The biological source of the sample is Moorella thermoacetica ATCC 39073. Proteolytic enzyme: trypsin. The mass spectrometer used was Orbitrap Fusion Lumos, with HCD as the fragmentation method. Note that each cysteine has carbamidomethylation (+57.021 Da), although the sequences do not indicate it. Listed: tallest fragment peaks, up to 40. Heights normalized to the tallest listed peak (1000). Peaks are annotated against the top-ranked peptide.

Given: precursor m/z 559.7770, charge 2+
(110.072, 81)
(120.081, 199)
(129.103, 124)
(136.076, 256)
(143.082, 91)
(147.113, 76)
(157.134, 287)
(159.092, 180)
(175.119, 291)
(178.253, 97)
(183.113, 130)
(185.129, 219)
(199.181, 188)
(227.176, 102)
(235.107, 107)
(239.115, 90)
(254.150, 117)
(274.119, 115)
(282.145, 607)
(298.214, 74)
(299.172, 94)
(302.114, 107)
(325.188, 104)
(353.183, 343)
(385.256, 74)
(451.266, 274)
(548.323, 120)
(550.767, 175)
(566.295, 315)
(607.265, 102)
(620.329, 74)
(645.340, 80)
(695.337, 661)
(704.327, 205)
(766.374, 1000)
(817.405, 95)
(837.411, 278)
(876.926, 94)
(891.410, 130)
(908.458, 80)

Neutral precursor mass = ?
Taking the proton mass 1.00728 off the m/z and then multiplying by 2 gives 1117.539 Da.

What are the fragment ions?
  766.374 y6
  695.337 y5
  282.145 b3
  353.183 b4
  566.295 y4
  175.119 y1
  837.411 y7
  451.266 y3
  136.076 imm. Y
  183.113 a2
  254.150 a3
  325.188 a4
  143.082 int. AA
  908.458 y8

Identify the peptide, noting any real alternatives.
[Gln->pyro-Glu]-QVAAAEDYLR
ID confidence: very strong
Other candidates: none

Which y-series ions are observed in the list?
y1, y3, y4, y5, y6, y7 and y8.